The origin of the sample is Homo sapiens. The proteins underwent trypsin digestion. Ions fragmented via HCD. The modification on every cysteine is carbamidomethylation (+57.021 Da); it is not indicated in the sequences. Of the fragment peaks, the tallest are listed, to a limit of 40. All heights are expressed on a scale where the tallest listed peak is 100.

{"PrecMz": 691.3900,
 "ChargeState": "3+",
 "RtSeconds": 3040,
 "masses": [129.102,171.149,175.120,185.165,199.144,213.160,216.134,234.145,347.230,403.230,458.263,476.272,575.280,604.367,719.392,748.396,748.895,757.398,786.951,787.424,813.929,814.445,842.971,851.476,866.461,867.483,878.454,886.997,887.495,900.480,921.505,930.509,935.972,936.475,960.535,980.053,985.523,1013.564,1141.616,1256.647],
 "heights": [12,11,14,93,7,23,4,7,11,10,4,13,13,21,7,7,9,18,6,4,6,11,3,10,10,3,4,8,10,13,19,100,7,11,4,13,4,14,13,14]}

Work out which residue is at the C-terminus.
Lysine, written K.

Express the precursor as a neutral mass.
Applying (m/z − 1.00728) × 3 yields 2071.148 Da.

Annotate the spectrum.
y1-H2O = 129.102, a2 = 185.165, b2 = 213.160, y2-H2O = 216.134, y2 = 234.145, y3 = 347.230, y4-H2O = 458.263, y4 = 476.272, y5 = 604.367, y6 = 719.392, y13(2+) = 786.951, y14-NH3(2+) = 842.971, y14(2+) = 851.476, y15(2+) = 886.997, y15(2+) iso1 = 887.495, y16-H2O(2+) = 921.505, y16(2+) = 930.509, y8 = 960.535, y17(2+) = 980.053

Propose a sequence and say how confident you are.
LVSAETLREILQDKELSK
How sure: 0.99

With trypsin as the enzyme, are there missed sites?
Cleavage did not occur after R8 and K14; the total is 2.